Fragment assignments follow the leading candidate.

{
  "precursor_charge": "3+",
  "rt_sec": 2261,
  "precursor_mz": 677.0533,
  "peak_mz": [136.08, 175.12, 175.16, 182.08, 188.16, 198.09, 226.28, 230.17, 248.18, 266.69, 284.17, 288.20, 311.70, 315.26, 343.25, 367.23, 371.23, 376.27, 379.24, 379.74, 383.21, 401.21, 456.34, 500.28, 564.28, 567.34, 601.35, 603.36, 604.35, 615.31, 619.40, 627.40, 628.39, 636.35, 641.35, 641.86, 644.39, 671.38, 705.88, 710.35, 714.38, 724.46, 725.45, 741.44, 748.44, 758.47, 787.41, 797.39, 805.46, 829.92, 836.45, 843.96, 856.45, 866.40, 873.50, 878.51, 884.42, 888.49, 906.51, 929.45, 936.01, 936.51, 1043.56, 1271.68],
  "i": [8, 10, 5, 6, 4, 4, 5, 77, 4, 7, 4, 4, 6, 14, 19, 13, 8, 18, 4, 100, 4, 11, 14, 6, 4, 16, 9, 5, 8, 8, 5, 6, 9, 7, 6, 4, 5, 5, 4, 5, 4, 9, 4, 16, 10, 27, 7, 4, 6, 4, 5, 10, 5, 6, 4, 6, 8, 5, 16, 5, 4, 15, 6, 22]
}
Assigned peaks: [(136.08, "imm. Y"), (230.17, "cleaved tag"), (266.69, "y2++"), (315.26, "a1"), (343.25, "b1"), (371.23, "y4-NH3++"), (376.27, "y1"), (379.74, "y4++"), (456.34, "b2"), (619.40, "b3"), (636.35, "b9++"), (644.39, "y3-NH3"), (671.38, "precursor-NH3+++"), (705.88, "y10++"), (741.44, "y4-NH3"), (748.44, "b4"), (758.47, "y4"), (787.41, "y11++"), (805.46, "b5"), (843.96, "y12++"), (873.50, "y5"), (878.51, "a6"), (906.51, "b6"), (1271.68, "b9")]
First choice: [+229.1629]-ILYEGTHLDPERK[+229.1629] (0.99)
Formula: C86[13C]8H151N21[15N]2O26
Monoisotopic mass: 2028.1410 Da
Precursor mass error: -1.4 ppm
Bonds covered: 10 of 12
Source protein: Cytochrome c oxidase assembly protein COX20, mitochondrial (COX20, Q5RI15)
Organism: Homo sapiens
Observed mass: 2028.138 Da

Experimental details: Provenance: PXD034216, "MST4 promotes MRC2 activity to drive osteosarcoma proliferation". The biological material was derived from Homo sapiens. Conditions of this sample: strain: SaOS-2; material: osteosarcoma cells; tmt mix: MST4 overexpression and empty vector control, three replicates each. Protein digestion was performed with trypsin. Tandem mass spectra were obtained on Orbitrap Fusion by means of HCD fragmentation.